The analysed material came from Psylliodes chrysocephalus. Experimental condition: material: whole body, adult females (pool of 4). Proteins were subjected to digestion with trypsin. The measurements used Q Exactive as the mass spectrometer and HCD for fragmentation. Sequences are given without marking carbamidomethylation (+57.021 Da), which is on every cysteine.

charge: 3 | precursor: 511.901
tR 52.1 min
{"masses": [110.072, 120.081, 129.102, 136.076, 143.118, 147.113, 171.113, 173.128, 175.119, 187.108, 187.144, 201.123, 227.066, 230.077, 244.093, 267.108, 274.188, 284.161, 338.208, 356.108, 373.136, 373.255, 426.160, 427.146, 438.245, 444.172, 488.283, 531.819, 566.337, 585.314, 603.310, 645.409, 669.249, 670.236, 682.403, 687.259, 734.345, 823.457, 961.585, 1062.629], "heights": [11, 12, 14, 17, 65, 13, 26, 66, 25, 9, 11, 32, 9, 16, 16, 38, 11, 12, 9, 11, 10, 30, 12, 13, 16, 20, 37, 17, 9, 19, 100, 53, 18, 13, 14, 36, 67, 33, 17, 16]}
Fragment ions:
- 175.119: y1
- 274.188: y2
- 373.255: y3
- 488.283: y4
- 603.310: y5
- 734.345: y6
- 244.093: b2
- 373.136: b3
- 444.172: b4
- 687.259: b6
- 227.066: b2-NH3
- 356.108: b3-NH3
- 426.160: b4-H2O
- 427.146: b4-NH3
- 669.249: b6-H2O
- 670.236: b6-NH3
Peptide: QDEAQDLMDDVVR (high)
PTMs: none | Theoretical neutral mass: 1532.6777 Da | Matched intensity: 44% | Backbone bonds with an ion: 10 of 12 | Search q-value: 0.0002 | Protein match: Uncharacterized protein (PSYICH_LOCUS1702, A0A9P0CBI3) | Organism: Psylliodes chrysocephalus